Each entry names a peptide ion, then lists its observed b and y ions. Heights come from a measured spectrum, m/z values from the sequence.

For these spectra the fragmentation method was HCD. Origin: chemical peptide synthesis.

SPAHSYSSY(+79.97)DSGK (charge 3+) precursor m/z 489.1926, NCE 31
• 147.113 — 15.0 y1
• 185.092 — 13.0 b2
• 197.098 — 2.0 b4^2
• 204.134 — 20.0 y2
• 240.614 — 4.0 b5^2
• 291.166 — 60.0 y3
• 322.145 — 17.0 b6^2
• 365.661 — 7.0 b7^2
• 368.631 — 23.0 y6^2
• 393.188 — 29.0 b4
• 406.193 — 35.0 y4
• 409.177 — 2.0 b8^2
• 412.147 — 15.0 y7^2
• 480.220 — 20.0 b5
• 588.206 — 4.0 b10^2
• 605.724 — 35.0 y10^2
• 641.243 — 30.0 y11^2
• 643.283 — 20.0 b6
• 649.223 — 58.0 y5
• 689.769 — 56.0 y12^2
• 730.315 — 14.0 b7
• 736.255 — 96.0 y6
• 817.348 — 2.0 b8
• 823.287 — 100.0 y7
• 986.350 — 21.0 y8
• 1073.382 — 34.0 y9

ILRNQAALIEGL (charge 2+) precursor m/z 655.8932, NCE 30
• 132.102 — 27.0 y1
• 189.123 — 27.0 y2
• 227.175 — 8.0 b2
• 318.166 — 17.0 y3
• 348.711 — 5.0 b6^2
• 383.277 — 3.0 b3
• 384.230 — 25.0 b7^2
• 431.250 — 7.0 y4
• 440.772 — 28.0 b8^2
• 497.319 — 8.0 b4
• 544.334 — 2.0 y5
• 561.835 — 2.0 b10^2
• 625.378 — 5.0 b5
• 696.415 — 10.0 b6
• 767.452 — 53.0 b7
• 880.536 — 100.0 b8
• 993.620 — 50.0 b9
• 1084.611 — 2.0 y10
• 1122.663 — 17.0 b10
• 1179.684 — 7.0 b11

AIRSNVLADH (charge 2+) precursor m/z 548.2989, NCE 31
• 156.077 — 100.0 y1
• 185.128 — 2.0 b2
• 271.104 — 36.0 y2
• 341.230 — 4.0 b3
• 342.141 — 18.0 y3
• 455.225 — 6.0 y4
• 542.305 — 4.0 b5
• 554.293 — 10.0 y5
• 641.373 — 16.0 b6
• 754.457 — 21.0 b7
• 825.494 — 28.0 b8
• 940.521 — 80.0 b9

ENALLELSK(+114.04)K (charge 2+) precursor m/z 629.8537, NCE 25
• 147.113 — 6.0 y1
• 244.093 — 17.0 b2
• 315.130 — 44.0 b3
• 389.251 — 9.0 y2
• 416.250 — 2.0 y6^2
• 428.214 — 25.0 b4
• 472.792 — 3.0 y7^2
• 476.283 — 33.0 y3
• 508.311 — 6.0 y8^2
• 541.298 — 11.0 b5
• 565.332 — 4.0 y9^2
• 589.367 — 39.0 y4
• 670.341 — 7.0 b6
• 718.409 — 88.0 y5
• 783.425 — 3.0 b7
• 831.493 — 100.0 y6
• 944.578 — 31.0 y7
• 1015.615 — 21.0 y8
• 1112.595 — 2.0 b9

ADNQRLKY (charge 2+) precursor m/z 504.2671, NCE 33
• 182.081 — 82.0 y1
• 187.071 — 71.0 b2
• 290.184 — 2.0 y4^2
• 293.141 — 17.0 b5^2
• 301.114 — 12.0 b3
• 310.176 — 47.0 y2
• 354.214 — 8.0 y5^2
• 411.235 — 85.0 y6^2
• 413.730 — 16.0 b7^2
• 429.173 — 5.0 b4
• 468.749 — 58.0 y7^2
• 579.361 — 39.0 y4
• 585.274 — 100.0 b5
• 698.358 — 85.0 b6
• 707.420 — 46.0 y5
• 821.463 — 82.0 y6
• 826.453 — 50.0 b7
• 936.490 — 27.0 y7

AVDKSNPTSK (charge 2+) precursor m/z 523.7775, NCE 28
• 147.113 — 22.2 y1
• 171.113 — 33.3 b2
• 234.145 — 20.8 y2
• 286.140 — 15.3 b3
• 381.211 — 12.5 y7^2
• 432.245 — 19.4 y4
• 438.725 — 51.4 y8^2
• 488.259 — 19.4 y9^2
• 546.288 — 9.7 y5
• 615.310 — 18.1 b6
• 633.320 — 45.8 y6
• 761.415 — 15.3 y7
• 876.442 — 100.0 y8
• 900.442 — 9.7 b9

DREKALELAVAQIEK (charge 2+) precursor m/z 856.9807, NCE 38
• 147.113 — 84.3 y1
• 272.135 — 16.9 b2
• 276.155 — 68.7 y2
• 389.239 — 55.4 y3
• 401.178 — 13.3 b3
• 421.722 — 16.9 b7^2
• 478.264 — 39.8 b8^2
• 513.783 — 100.0 b9^2
• 517.298 — 18.1 y4
• 529.273 — 24.1 b4
• 563.317 — 34.9 b10^2
• 588.335 — 36.1 y5
• 598.835 — 14.5 b11^2
• 600.310 — 28.9 b5
• 662.865 — 13.3 b12^2
• 687.404 — 14.5 y6
• 713.394 — 25.3 b6
• 842.437 — 61.4 b7
• 955.521 — 34.9 b8
• 1026.558 — 90.4 b9
• 1125.626 — 45.8 b10
• 1196.663 — 66.3 b11
• 1324.722 — 79.5 b12
• 1437.806 — 9.6 b13

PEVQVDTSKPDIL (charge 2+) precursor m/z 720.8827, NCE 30
• 132.102 — 6.0 y1
• 227.103 — 100.0 b2
• 245.186 — 7.0 y2
• 326.171 — 71.0 b3
• 454.230 — 36.0 b4
• 457.266 — 31.0 y4
• 553.298 — 20.0 b5
• 585.361 — 9.0 y5
• 598.793 — 17.0 b11^2
• 655.335 — 8.0 b12^2
• 668.325 — 10.0 b6
• 672.393 — 7.0 y6
• 769.373 — 3.0 b7
• 773.440 — 13.0 y7
• 888.467 — 31.0 y8
• 984.500 — 10.0 b9
• 987.536 — 22.0 y9
• 1115.594 — 15.0 y10
• 1196.579 — 4.0 b11
• 1214.663 — 19.0 y11
• 1343.705 — 3.0 y12

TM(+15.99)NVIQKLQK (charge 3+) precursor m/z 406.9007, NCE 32
• 147.113 — 100.0 y1
• 249.090 — 81.2 b2
• 258.679 — 6.2 y4^2
• 275.171 — 43.8 y2
• 322.708 — 6.2 y5^2
• 363.133 — 71.9 b3
• 379.250 — 28.1 y6^2
• 388.255 — 96.9 y3
• 428.784 — 18.8 y7^2
• 462.202 — 87.5 b4
• 485.806 — 25.0 y8^2
• 516.350 — 78.1 y4
• 559.324 — 18.8 y9^2
• 575.286 — 9.4 b5
• 644.409 — 81.2 y5
• 757.493 — 93.8 y6
• 856.561 — 9.4 y7
• 970.604 — 3.1 y8